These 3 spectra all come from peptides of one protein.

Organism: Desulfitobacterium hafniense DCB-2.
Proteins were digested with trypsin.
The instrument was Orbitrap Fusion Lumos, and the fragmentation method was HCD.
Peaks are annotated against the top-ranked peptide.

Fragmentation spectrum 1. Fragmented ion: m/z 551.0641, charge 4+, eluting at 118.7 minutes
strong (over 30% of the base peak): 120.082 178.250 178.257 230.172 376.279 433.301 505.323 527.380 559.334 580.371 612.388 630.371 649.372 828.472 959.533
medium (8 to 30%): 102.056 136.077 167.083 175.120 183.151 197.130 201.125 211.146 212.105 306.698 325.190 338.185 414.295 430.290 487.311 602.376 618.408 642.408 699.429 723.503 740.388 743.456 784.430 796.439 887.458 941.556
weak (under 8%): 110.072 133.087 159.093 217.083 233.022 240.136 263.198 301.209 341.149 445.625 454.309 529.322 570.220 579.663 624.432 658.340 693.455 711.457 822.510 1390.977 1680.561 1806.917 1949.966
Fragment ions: 175.120 [y1], 649.372 [y5], 325.190 [y5²⁺], 796.439 [y6], 301.209 [b1], 414.295 [b2], 527.380 [b3], 624.432 [b4], 723.503 [b5], 341.149 [int PNE], 570.220 [int PNEND], 102.056 [imm. E], 120.082 [imm. F], 136.077 [imm. Y], 230.172 [tag ion]
Candidates, best first:
  (tmt)-ALLPVIPNENDFPYTIR: 99%

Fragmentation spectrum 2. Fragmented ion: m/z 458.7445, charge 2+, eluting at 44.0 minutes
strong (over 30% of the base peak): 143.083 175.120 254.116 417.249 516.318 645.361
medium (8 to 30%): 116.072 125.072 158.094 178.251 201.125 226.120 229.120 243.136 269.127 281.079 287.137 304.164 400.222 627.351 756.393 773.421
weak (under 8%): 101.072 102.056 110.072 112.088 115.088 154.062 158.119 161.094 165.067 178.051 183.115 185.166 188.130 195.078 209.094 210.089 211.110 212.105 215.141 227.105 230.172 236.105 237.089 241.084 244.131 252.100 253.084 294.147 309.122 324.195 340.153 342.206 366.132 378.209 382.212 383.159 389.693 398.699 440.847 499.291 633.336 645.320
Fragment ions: 175.120 [y1], 304.164 [y2], 417.249 [y3], 516.318 [y4], 645.361 [y5], 773.421 [y6], 158.094 [y1-NH3], 287.137 [y2-NH3], 400.222 [y3-NH3], 499.291 [y4-NH3], 627.351 [y5-H2O], 756.393 [y6-NH3], 378.209 [y6-H2O²⁺], 254.116 [b2-H2O], 383.159 [b3-H2O], 116.072 [a1], 244.131 [a2], 201.125 [int EV-CO], 211.110 [int EV-H2O], 215.141 [int LE-CO], 229.120 [int EV], 243.136 [int LE], 324.195 [int EVL-H2O], 342.206 [int EVL], 101.072 [imm. Q], 102.056 [imm. E], 112.088 [imm. R-NH3]
Candidates, best first:
  (ac)-TQEVLER: 99%

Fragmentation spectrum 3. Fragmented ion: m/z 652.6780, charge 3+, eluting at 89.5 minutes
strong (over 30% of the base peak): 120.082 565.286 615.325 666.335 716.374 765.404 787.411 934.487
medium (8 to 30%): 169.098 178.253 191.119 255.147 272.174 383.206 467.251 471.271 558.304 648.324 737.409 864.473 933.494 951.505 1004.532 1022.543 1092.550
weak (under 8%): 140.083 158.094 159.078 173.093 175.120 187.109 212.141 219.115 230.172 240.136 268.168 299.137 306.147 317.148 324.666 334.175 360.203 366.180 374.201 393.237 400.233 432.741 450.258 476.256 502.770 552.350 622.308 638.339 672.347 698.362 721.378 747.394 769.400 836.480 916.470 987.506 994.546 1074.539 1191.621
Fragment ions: 175.120 [y1], 272.174 [y2], 400.233 [y3], 471.271 [y4], 558.304 [y5], 615.325 [y6], 716.374 [y7], 787.411 [y8], 934.487 [y9], 1092.550 [y11], 1191.621 [y12], 393.237 [b1], 450.258 [b2], 565.286 [b3], 666.335 [b4], 765.404 [b5], 864.473 [b6], 951.505 [b7], 1022.543 [b8], 158.094 [y1-NH3], 255.147 [y2-NH3], 383.206 [y3-NH3], 698.362 [y7-H2O], 769.400 [y8-H2O], 916.470 [y9-H2O], 987.506 [y10-H2O], 1074.539 [y11-H2O], 648.324 [b4-H2O], 747.394 [b5-H2O], 933.494 [b7-H2O], 1004.532 [b8-H2O], 638.339 [a4], 737.409 [a5], 836.480 [a6], 994.546 [a8], 159.078 [int SA], 169.098 [int VS-H2O], 173.093 [int AT], 187.109 [int VS], 191.119 [int AF-CO], 219.115 [int AF], 306.147 [int SAF], 317.148 [int ATGS], 120.082 [imm. F], 230.172 [tag ion]
Candidates, best first:
  (tmt)-YGDTVVSAFATGSAQPR: 99%

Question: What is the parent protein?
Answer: Polyribonucleotide nucleotidyltransferase (pnp, B8FR00).

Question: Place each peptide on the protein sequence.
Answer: TQEVLER (2-8), YGDTVVSAFATGSAQPR (36-52), ALLPVIPNENDFPYTIR (415-431).

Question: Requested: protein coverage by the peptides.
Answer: Of 723 residues, they cover 41 (6%).